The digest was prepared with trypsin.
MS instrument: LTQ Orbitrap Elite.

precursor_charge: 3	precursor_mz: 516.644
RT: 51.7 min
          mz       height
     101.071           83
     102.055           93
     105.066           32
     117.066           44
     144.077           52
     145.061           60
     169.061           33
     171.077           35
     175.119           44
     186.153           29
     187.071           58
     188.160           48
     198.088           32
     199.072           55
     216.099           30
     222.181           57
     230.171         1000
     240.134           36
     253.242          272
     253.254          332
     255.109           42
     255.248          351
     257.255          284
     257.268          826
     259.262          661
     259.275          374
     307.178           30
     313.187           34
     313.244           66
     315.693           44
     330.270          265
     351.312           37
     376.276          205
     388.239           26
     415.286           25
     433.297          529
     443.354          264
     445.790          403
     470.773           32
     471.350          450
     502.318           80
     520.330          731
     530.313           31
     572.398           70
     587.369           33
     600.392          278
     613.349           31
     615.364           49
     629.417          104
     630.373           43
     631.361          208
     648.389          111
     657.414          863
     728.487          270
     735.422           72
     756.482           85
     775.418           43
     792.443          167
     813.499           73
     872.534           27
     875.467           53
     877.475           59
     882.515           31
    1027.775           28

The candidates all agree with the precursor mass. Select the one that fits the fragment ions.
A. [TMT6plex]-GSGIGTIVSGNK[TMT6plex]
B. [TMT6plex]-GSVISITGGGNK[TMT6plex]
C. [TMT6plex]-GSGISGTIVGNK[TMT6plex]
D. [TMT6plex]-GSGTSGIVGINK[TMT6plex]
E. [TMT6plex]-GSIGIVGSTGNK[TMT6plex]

Selected: E, [TMT6plex]-GSIGIVGSTGNK[TMT6plex]. Count the b and y ions that match: 2 for A, 2 for B, 2 for C, 2 for D and 7 for E.

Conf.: 85%
Other possibilities: [TMT6plex]-GSIGIVGSTNGK[TMT6plex], probability 10%
Explained peaks, taking the likeliest candidate: tag ion 230.17 | y4-H2O++ 315.69 | y1 376.28 | y3-NH3 530.31 | a5 629.42 | y4-H2O 630.37 | y4 648.39 | b5 657.41 | a6 728.49 | y5 735.42 | b6 756.48 | y6-NH3 775.42 | y6 792.44 | b7 813.50